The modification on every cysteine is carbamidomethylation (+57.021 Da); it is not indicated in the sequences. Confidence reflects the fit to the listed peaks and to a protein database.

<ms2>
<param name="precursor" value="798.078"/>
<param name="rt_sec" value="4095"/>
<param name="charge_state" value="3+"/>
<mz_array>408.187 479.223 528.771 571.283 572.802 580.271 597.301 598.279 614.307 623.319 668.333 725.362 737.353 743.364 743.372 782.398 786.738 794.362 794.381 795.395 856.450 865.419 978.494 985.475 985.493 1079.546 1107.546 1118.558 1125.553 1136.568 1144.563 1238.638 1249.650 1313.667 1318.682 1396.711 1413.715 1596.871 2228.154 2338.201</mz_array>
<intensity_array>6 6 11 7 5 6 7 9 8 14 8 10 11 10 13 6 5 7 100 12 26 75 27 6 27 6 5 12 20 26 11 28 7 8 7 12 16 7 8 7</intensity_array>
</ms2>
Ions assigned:
y5 623.319
y6 +N 737.353
y7 +G 794.381
y8 +A 865.419
y9 +L 978.494
y10 +T 1079.546
y11 +G 1136.568
y12 +L 1249.650
b9 743.372
b10 +L 856.450
b11 +E 985.493
b15 1313.667
y11-H2O 1118.558
y13-H2O 1318.682
b7-H2O 597.301
b7-NH3 598.279
b8-H2O 668.333
b9-H2O 725.362
b13-H2O 1125.553
b14-H2O 1238.638
b16-H2O 1396.711
Call: QLGGSATAGLEASLGTLAGNFDSVR 90%
Modifications: none | Backbone bonds with an ion: 11 of 24 | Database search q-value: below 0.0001 | Observed mass: 2391.212 Da

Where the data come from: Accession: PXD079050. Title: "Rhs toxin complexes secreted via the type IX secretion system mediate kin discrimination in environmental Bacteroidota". The sample derives from Chryseobacterium nematophagum. The sample: material: culture supernatant (secreted proteins); genotype: wild type; time: overnight culture; extract: TCA precipitation. For digestion, trypsin was used. Mass spectrometer: timsTOF HT.